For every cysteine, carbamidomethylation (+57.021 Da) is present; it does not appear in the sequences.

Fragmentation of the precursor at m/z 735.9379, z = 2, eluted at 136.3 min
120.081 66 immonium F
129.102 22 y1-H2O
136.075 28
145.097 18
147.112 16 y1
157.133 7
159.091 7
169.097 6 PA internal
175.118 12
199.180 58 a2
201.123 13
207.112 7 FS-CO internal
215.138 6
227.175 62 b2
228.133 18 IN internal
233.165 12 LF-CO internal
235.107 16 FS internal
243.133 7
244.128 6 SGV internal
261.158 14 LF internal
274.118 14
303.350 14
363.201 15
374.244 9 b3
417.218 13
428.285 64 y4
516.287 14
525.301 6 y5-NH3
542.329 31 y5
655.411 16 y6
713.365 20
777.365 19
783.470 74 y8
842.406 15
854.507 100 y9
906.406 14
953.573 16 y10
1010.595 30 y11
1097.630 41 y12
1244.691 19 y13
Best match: LLFSGVAGAINPALK (secure)
Formula: C69H115N17O18 | Calculated monoisotopic mass: 1469.8606 Da | Matched intensity: 75% | Backbone bonds with an ion: 10 of 14 | Observed mass: 1469.861 Da | Order not fixed by the main ion series: G8-A9, P12-L14

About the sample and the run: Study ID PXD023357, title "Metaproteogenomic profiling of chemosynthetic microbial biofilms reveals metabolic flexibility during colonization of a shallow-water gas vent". Recorded for this sample: organism: microbial mat metagenome (Epsilon- and Gammaproteobacteria); material: filamentous microbial biofilm; setting: shallow-water marine gas vent, about 3 m depth; extract: total protein, Laemmli buffer and urea, in-gel trypsin digest; method: label-free nanoLC-MS/MS, C18, Q Exactive HF, data-dependent acquisition. Proteins were subjected to digestion with trypsin.